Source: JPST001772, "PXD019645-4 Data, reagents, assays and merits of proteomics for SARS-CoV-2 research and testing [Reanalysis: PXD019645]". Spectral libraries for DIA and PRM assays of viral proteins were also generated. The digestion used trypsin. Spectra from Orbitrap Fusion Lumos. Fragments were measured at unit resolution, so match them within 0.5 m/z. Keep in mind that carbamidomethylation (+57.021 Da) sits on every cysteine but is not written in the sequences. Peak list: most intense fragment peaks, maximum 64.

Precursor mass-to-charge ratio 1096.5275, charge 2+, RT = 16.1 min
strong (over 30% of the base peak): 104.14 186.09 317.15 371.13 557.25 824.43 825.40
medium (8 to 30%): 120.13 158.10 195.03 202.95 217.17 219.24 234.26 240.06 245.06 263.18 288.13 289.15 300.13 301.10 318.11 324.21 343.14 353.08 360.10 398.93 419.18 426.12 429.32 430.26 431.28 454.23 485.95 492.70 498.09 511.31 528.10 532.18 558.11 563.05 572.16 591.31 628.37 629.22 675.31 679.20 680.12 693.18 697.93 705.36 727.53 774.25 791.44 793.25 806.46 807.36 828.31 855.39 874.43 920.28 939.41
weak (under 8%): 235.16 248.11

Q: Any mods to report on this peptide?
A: The answer is no.

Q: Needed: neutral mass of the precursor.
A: Neutral mass: 2191.040 Da; formula: (m/z − 1.00728) × 2.

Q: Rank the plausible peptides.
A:
* NAMLDFVFTVDDPVAWHSK [99%]

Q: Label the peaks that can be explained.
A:
234.26 → y2
371.13 → y3
557.25 → y4
628.37 → y5
727.53 → y6
824.43 → y7
939.41 → y8
186.09 → b2
317.15 → b3
430.26 → b4
791.44 → b7
806.46 → y7-H2O
300.13 → b3-NH3
675.31 → b6-NH3
774.25 → b7-NH3
158.10 → a2
528.10 → b5-NH3 or y9^2+
104.14 → imm(M)
120.13 → imm(F)
558.11 → y4 isotope
807.36 → y7-H2O isotope
825.40 → y7 isotope

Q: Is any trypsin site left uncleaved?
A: The peptide contains none.

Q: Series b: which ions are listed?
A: b2, b3, b4 and b7.

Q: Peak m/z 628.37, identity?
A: The peak at m/z 628.37 comes from y5, that is, the last 5 residues (AWHSK), charge 1+.

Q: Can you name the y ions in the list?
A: y2, y3, y4, y5, y6, y7 and y8.